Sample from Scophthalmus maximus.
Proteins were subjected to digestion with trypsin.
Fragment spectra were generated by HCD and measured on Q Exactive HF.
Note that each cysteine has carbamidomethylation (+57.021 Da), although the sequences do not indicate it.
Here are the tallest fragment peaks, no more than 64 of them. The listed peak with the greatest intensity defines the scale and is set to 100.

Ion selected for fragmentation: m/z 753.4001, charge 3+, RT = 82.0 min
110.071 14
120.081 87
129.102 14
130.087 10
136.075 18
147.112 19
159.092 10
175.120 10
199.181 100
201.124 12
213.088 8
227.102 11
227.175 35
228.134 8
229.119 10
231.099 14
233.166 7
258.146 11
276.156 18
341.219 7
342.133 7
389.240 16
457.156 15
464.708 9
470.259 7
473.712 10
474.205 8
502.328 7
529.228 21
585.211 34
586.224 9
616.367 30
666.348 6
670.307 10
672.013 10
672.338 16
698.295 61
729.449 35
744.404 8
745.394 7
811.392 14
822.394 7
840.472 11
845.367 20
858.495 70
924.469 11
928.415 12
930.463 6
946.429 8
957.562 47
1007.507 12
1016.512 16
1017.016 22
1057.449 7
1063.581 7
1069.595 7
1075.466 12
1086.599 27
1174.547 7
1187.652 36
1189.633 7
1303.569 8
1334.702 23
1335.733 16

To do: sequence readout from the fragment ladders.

Precursor m/z = 753.4001, charge = 3+, neutral mass = 2257.178 Da.

y ladder, starting at 19.018 for water plus a proton, read from the C-terminus:
y1 147.112: +128.094 = K
y2 276.156: +129.044 = E
y3 389.240: +113.084 = L/I
y4 502.328: +113.088 = L/I
y5 616.367: +114.039 = N
y6 729.449: +113.082 = L/I
y7 858.495: +129.046 = E
y8 957.562: +99.067 = V
y9 1086.599: +129.037 = E
y10 1187.652: +101.053 = T
Last y ion to whole peptide (MH+): 1070.53 = a gap, not read here

b series (read from the N-terminus; start 1.007, a proton):
b2 227.175: +226.168 = a mass that would fit L/I + L/I
b 811.392: +584.217 = a gap, not read here
b 924.469: +113.077 = L/I

Across the two ladders, b 924.469 to the complement of y 1187.652: 147.07 = F

Reading, N- to C-terminus: [226.168][584.217]LFTEVELNLLEK (unresolved stretches are given as masses). I and L are not distinguished.

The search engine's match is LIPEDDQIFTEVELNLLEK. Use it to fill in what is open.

226.168 Da is LI, whose residues add up to 226.168.
584.217 Da is PEDDQ, whose residues add up to 584.208.
Peptide mass: 2257.173 Da (calculated).

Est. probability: 0.99
Fragment annotation: [(147.11, "y1"), (276.16, "y2"), (389.24, "y3"), (502.33, "y4"), (616.37, "y5"), (729.45, "y6"), (858.50, "y7"), (957.56, "y8"), (1086.60, "y9"), (1187.65, "y10"), (1016.51, "y17^2"), (227.18, "b2"), (811.39, "b7"), (924.47, "b8"), (129.10, "y1-18"), (130.09, "y1-17"), (258.15, "y2-18"), (1007.51, "y17-18^2"), (199.18, "a2"), (201.12, "internal EV-28"), (213.09, "internal TE-18"), (227.10, "internal PE"), (228.13, "internal LN"), (229.12, "internal EV"), (231.10, "internal TE"), (341.22, "internal LNL"), (342.13, "internal PED"), (457.16, "internal PEDD"), (470.26, "internal ELNL"), (585.21, "internal PEDDQ"), (698.30, "internal PEDDQI"), (120.08, "imm(F)"), (1017.02, "y17^2 13C")]